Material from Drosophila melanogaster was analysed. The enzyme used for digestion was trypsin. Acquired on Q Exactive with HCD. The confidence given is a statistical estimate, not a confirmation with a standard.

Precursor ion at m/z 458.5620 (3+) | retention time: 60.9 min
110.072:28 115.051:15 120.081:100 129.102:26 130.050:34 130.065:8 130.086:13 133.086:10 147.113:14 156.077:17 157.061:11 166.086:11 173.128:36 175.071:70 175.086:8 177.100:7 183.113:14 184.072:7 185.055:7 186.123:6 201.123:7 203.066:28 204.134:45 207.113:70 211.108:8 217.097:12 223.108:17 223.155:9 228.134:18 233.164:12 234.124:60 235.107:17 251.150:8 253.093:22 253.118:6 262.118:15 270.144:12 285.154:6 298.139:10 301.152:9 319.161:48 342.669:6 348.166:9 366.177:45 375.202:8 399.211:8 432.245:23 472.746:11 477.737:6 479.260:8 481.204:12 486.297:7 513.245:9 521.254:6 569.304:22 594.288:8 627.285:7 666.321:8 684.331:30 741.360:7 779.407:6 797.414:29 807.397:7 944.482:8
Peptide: DSINFLDHIN[Deamidated]GK
Conf.: near certain, 99%
Next best: none found
Mods: deamidation on N10 | Molecular formula: C60H92N16O21 | Calculated mass: 1372.6623 Da | Precursor mass error: +1.4 ppm | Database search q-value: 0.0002 | Source protein: LD44732p (Dmel\CG11586, Q9VZF0) | Protein positions: 84-95 | Organism: Drosophila melanogaster
Peak identities: 110.072 [immonium H], 120.081 [immonium F], 129.102 [y1-H2O], 130.086 [y1-NH3], 147.113 [y1], 173.128 [int. SI-CO], 175.071 [a2], 183.113 [int. SI-H2O], 185.055 [b2-H2O], 186.123 [y2-H2O], 201.123 [int. SI], 203.066 [b2], 204.134 [y2], 223.155 [int. HI-CO], 228.134 [int. IN], 234.124 [int. NF-CO], 251.150 [int. HI], 253.093 [int. DH], 262.118 [int. NF], 285.154 [y5²⁺], 298.139 [b3-H2O], 301.152 [y3-H2O], 319.161 [y3], 342.669 [y6²⁺], 366.177 [int. LDH], 375.202 [int. INF], 399.211 [y7²⁺], 432.245 [y4], 472.746 [y8²⁺], 479.260 [int. LDHI], 481.204 [int. DHIN[Deamidated]], 513.245 [int. FLDH], 521.254 [y9-NH3²⁺], 569.304 [y5], 666.321 [y6-H2O], 684.331 [y6], 779.407 [y7-H2O], 797.414 [y7], 944.482 [y8]